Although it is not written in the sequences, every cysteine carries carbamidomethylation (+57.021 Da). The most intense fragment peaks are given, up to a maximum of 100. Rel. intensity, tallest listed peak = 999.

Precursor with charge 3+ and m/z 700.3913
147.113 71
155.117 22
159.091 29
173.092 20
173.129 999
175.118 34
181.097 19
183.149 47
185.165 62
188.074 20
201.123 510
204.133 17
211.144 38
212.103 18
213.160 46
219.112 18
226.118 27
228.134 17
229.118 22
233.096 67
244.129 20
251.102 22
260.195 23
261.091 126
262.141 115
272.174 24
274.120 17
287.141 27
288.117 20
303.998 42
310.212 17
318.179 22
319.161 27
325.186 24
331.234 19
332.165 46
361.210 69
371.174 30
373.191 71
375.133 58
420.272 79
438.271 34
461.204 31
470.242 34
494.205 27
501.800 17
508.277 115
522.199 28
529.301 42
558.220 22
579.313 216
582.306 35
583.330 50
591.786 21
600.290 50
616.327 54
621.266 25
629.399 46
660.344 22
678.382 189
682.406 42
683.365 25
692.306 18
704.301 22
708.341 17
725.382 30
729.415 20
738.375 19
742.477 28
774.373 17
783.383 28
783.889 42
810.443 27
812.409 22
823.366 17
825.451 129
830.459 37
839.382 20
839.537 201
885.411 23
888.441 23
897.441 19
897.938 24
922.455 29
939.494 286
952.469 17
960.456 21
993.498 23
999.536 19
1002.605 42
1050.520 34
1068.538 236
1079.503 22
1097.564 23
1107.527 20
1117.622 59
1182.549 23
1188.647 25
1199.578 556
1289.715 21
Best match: VLCPIVQTADYPINLAAIK
Posterior probability: 0.99
Modified residues: only the fixed ones
Molecular formula: C96H159N23O27S
Theoretical neutral mass: 2098.1496 Da
Error: +1.2 ppm
Intensity explained: 16%
Bonds covered: 15 of 18
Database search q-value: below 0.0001
Protein: CLIP-associating protein 1 (CLASP1, G3N2Y5)
Organism: Bos taurus
Measured neutral mass: 2098.152 Da
Peak labels: 839.537 [y8], 420.272 [y8(2+)], 147.113 [y1], 373.191 [b3], 185.165 [a2], 1117.622 [y10], 583.330 [b5], 213.160 [b2], 629.399 [y6], 682.406 [b6], 1002.605 [y9], 470.242 [b4], 742.477 [y7], 810.443 [b7], 1188.647 [y11], 1097.564 [b10], 260.195 [y2], 1289.715 [y12], 331.234 [y3], 501.800 [y9(2+)]
Likely co-fragmented peptide: TVMENFVAFVDK/2 at m/z 700.35, with 201.123 [b2], 262.141 [y2], 332.165 [b3], 361.210 [y3], 461.204 [b4], 508.277 [y4], 579.313 [y5], 678.382 [y6], 825.451 [y7], 939.494 [y8], 1068.538 [y9], 1199.578 [y10]

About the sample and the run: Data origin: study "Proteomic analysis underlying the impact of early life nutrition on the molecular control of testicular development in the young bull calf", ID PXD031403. Sample origin: Bos taurus. Experimental condition: material: testes parenchyma. Digestion enzyme: trypsin. Recorded with HCD fragmentation (instrument: Q Exactive).